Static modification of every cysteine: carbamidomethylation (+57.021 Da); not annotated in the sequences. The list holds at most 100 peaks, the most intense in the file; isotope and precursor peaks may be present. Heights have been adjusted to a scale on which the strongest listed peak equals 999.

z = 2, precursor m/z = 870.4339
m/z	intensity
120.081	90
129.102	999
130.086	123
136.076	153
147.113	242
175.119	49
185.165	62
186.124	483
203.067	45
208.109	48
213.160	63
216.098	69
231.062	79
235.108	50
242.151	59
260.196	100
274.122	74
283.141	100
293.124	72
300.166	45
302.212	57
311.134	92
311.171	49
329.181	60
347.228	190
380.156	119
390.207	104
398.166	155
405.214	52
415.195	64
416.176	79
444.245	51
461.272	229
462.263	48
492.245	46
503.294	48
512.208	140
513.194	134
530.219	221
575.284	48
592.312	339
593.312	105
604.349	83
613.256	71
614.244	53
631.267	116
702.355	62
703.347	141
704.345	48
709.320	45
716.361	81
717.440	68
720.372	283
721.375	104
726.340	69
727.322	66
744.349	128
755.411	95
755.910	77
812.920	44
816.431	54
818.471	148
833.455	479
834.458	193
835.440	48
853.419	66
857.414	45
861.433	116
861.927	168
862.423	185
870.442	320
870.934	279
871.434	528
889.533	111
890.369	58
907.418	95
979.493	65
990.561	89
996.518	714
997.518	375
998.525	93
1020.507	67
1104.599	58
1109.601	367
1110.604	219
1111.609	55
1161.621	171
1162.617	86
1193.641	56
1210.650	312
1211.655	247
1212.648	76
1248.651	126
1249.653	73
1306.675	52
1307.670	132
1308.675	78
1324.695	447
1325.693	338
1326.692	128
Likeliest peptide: DN[Deamidated]GKNTLYLQMNSLK (99%)
Formula: C74H122N20O26S | Calculated mass: 1738.8560 Da | Matched intensity: 75% | Protein match: Ig-like domain-containing protein (A0A452T3U3) | Location: 73-87
Assigned peaks: 129.102 = y1-H2O+; 130.086 = y1-NH3+; 136.076 = imm(Y); 147.113 = y1+; 186.124 = GK internal; 203.067 = a2+; 216.098 = NT internal; 231.062 = b2+; 242.151 = LQ internal; 260.196 = y2+; 300.166 = GKN internal; 311.171 = NTL-H2O internal; 329.181 = NTL internal; 347.228 = y3+; 398.166 = b4-H2O+; 405.214 = YLQ internal; 415.195 = N[Deamidated]GKN internal; 416.176 = b4+; 444.245 = y4-NH3+; 461.272 = y4+; 492.245 = NTLY internal; 512.208 = b5-H2O+; 513.194 = b5-NH3+; 530.219 = b5+; 575.284 = y5-NH3+; 592.312 = y5+; 593.312 = y5+ isotope; 613.256 = b6-H2O+; 614.244 = b6-NH3+; 631.267 = b6+; 702.355 = y6-H2O+; 703.347 = y6-NH3+; 704.345 = y6-NH3+ isotope; 716.361 = a7+; 720.372 = y6+; 721.375 = y6+ isotope; 726.340 = b7-H2O+; 727.322 = b7-NH3+; 744.349 = b7+; 755.411 = y13++; 755.910 = y13++ isotope; 812.920 = y14++; 816.431 = y7-NH3+; 833.455 = y7+; 834.458 = y7+ isotope; 861.433 = precursor-H2O++; 861.927 = precursor-NH3++; 862.423 = precursor-NH3++ isotope; 907.418 = b8+; 979.493 = y8-NH3+; 996.518 = y8+; 997.518 = y8+ isotope; 998.525 = y8+ 2nd isotope; 1020.507 = b9+; 1109.601 = y9+; 1110.604 = y9+ isotope; 1111.609 = y9+ 2nd isotope; 1210.650 = y10+; 1211.655 = y10+ isotope; 1212.648 = y10+ 2nd isotope; 1306.675 = y11-H2O+; 1307.670 = y11-NH3+; 1308.675 = y11-NH3+ isotope; 1324.695 = y11+; 1325.693 = y11+ isotope; 1326.692 = y11+ 2nd isotope

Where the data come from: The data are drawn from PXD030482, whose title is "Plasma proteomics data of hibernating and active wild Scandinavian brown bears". organism=Ursus arctos arctos. Sample conditions: material: blood plasma (EDTA); extract: 50K MWCO filter permeate. For digestion, trypsin was used. Recorded with HCD fragmentation (instrument: Q Exactive HF).